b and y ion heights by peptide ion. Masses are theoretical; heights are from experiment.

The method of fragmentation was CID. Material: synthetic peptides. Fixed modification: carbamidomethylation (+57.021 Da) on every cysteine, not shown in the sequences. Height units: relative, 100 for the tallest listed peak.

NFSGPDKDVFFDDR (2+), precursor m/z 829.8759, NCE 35
262.119  4 b2
290.146  48 y2
349.151  2 b3
405.173  7 y3
406.172  2 b4
431.190  1 b8²⁺
457.206  1 y7²⁺
503.225  1 b5
521.254  4 y8²⁺
552.241  13 y4
554.259  1 b10²⁺
578.767  1 y9²⁺
618.252  6 b6
627.293  11 y10²⁺
627.793  11 b11²⁺
655.804  41 y11²⁺
699.310  100 y5
699.320  100 y12²⁺
746.347  5 b7
772.854  31 y13²⁺
798.378  54 y6
861.374  22 b8
913.405  44 y7
960.442  12 b9
1041.500  33 y8
1107.510  7 b10
1156.527  3 y9
1253.580  25 y10
1254.579  16 b11
1310.601  26 y11
1369.606  59 b12
1397.633  21 y12
1484.633  20 b13
1544.702  1 y13

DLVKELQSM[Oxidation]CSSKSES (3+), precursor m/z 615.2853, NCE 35
229.118  4 b2
235.092  1 y2
269.129  1 y5²⁺
293.166  1 b5²⁺
322.124  1 y3
328.187  4 b3
392.661  1 y7²⁺
413.737  2 b7²⁺
450.219  2 y4
456.282  2 b4
457.253  5 b8²⁺
466.178  3 y8²⁺
509.694  9 y9²⁺
530.771  4 b9²⁺
537.251  5 y5
585.324  5 b5
624.284  4 y6
630.266  2 y11²⁺
654.302  3 b11²⁺
694.787  5 y12²⁺
698.408  9 b6
758.835  10 y13²⁺
761.866  14 b13²⁺
784.314  11 y7
805.382  14 b14²⁺
808.369  21 y14²⁺
826.467  12 b7
869.903  100 b15²⁺
913.499  3 b8
931.350  1 y8
1018.382  2 y9
1060.534  1 b9
1146.440  1 y10
1220.565  1 b10
1307.597  1 b11
1394.629  1 b12

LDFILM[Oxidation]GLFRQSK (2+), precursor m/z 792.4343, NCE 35
229.118  1 b2
234.145  2 y2
362.203  3 y3
376.187  21 b3
418.243  1 y7²⁺
489.271  13 b4
491.761  2 y8²⁺
518.305  20 y4
548.303  8 y9²⁺
602.355  8 b5
611.836  3 b10²⁺
665.373  22 y5
678.379  100 y11²⁺
719.382  6 b12²⁺
735.892  6 y12²⁺
749.390  20 b6
778.457  10 y6
806.412  2 b7
835.478  36 y7
919.496  16 b8
982.514  20 y8
1066.564  3 b9
1095.598  20 y9
1208.682  2 y10
1222.665  38 b10
1350.724  6 b11
1355.750  1 y11
1437.756  5 b12
1470.777  1 y12

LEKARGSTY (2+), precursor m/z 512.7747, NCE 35
182.081  9 y1
243.134  14 b2
283.129  22 y2
292.145  3 y5²⁺
391.711  100 y7²⁺
422.238  46 b8²⁺
427.182  3 y4
442.266  7 b4
456.233  31 y8²⁺
583.283  20 y5
598.367  5 b5
654.321  60 y6
655.389  16 b6
742.421  9 b7
782.416  41 y7
843.468  3 b8
911.458  8 y8

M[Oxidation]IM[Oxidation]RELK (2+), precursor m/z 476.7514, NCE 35
147.113  18 y1
260.197  87 y2
261.127  14 b2
273.174  4 y4²⁺
346.692  16 y5²⁺
347.157  15 b5²⁺
389.239  13 y3
403.234  18 y6²⁺
403.699  18 b6²⁺
408.162  15 b3
545.341  13 y4
564.263  12 b4
692.376  18 y5
693.306  100 b5
805.460  13 y6
806.390  61 b6

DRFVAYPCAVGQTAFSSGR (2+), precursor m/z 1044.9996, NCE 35
319.172  1 y3
406.204  3 y4
419.204  3 b3
505.257  1 y10²⁺
518.272  5 b4
540.750  1 b9²⁺
540.775  1 y11²⁺
553.273  7 y5
589.309  12 b5
590.284  4 b10²⁺
624.310  8 y6
669.317  4 y13²⁺
682.824  1 b12²⁺
725.358  12 y7
733.348  1 b13²⁺
750.849  3 y14²⁺
752.373  33 b6
786.367  2 y15²⁺
835.901  3 y16²⁺
842.401  5 b15²⁺
849.425  3 b7
853.416  7 y8
909.436  1 y17²⁺
910.438  31 y9
929.433  4 b17²⁺
957.944  5 b18²⁺
1009.456  22 b8
1009.506  22 y10
1080.493  19 b9
1080.543  19 y11
1179.562  18 b10
1236.583  6 b11
1240.574  7 y12
1337.627  100 y13
1364.642  9 b12
1465.689  4 b13
1500.690  21 y14
1536.726  7 b14
1571.727  16 y15
1670.796  6 y16
1683.795  8 b15
1770.827  2 b16
1817.864  16 y17
1857.859  1 b17
1914.880  6 b18
1973.965  1 y18

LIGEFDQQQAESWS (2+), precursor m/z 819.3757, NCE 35
284.197  2 b3
292.129  4 y2
379.161  11 y3
413.239  3 b4
508.204  7 y4
560.308  5 b5
579.241  9 y5
675.335  5 b6
707.299  9 y6
803.393  17 b7
835.358  5 y7
931.452  10 b8
963.417  2 y8
1059.510  22 b9
1078.444  11 y9
1130.548  21 b10
1225.512  4 y10
1259.590  100 b11
1346.622  40 b12
1354.555  3 y11
1411.576  3 y12
1524.660  1 y13

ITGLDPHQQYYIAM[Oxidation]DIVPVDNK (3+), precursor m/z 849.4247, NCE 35
261.156  2 y2
336.190  1 y6²⁺
376.183  4 y3
385.245  1 b4
450.245  1 y8²⁺
475.251  1 y4
500.271  5 b5
523.763  2 y9²⁺
559.282  1 y10²⁺
572.304  71 y5
577.285  1 b10²⁺
597.324  1 b6
615.824  1 y11²⁺
658.817  6 b11²⁺
671.372  19 y6
697.355  1 y12²⁺
715.359  7 b12²⁺
734.383  1 b7
750.878  5 b13²⁺
778.887  4 y13²⁺
784.456  4 y7
824.395  10 b14²⁺
862.442  1 b8
881.909  13 b15²⁺
899.483  7 y8
906.945  1 y15²⁺
938.451  28 b16²⁺
975.475  2 y16²⁺
987.985  100 b17²⁺
990.500  2 b9
1024.001  18 y17²⁺
1046.519  7 y9
1081.515  3 y18²⁺
1086.046  10 b19²⁺
1117.556  7 y10
1143.559  7 b20²⁺
1153.564  2 b10
1166.568  10 y20²⁺
1200.581  4 b21²⁺
1217.091  2 y21²⁺
1230.640  3 y11
1316.627  2 b11
1393.703  1 y12
1429.711  3 b12
1500.748  1 b13
1556.766  1 y13
1684.825  1 y14
1762.811  1 b15
1974.963  1 b17

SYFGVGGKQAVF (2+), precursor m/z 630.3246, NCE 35
251.103  3 b2
265.155  10 y2
325.187  1 y6²⁺
336.192  1 y3
398.171  3 b3
403.232  1 y8²⁺
455.193  4 b4
462.732  2 b9²⁺
464.250  2 y4
498.251  35 b10²⁺
505.277  11 y10²⁺
547.785  100 b11²⁺
554.261  16 b5
592.345  3 y5
611.282  7 b6
649.367  8 y6
668.304  2 b7
706.388  32 y7
796.399  2 b8
805.457  3 y8
862.478  11 y9
924.457  4 b9
995.495  36 b10
1009.547  3 y10
1094.563  18 b11

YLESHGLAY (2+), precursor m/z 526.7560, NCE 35
182.081  48 y1
253.118  33 y2
277.155  15 b2
315.648  1 b5²⁺
366.202  1 y3
388.682  1 y7²⁺
400.701  1 b7²⁺
406.197  4 b3
423.224  1 y4
436.219  18 b8²⁺
445.224  3 y8²⁺
493.229  1 b4
560.283  2 y5
630.288  3 b5
647.315  11 y6
687.310  1 b6
776.357  37 y7
800.394  60 b7
871.431  100 b8
889.441  3 y8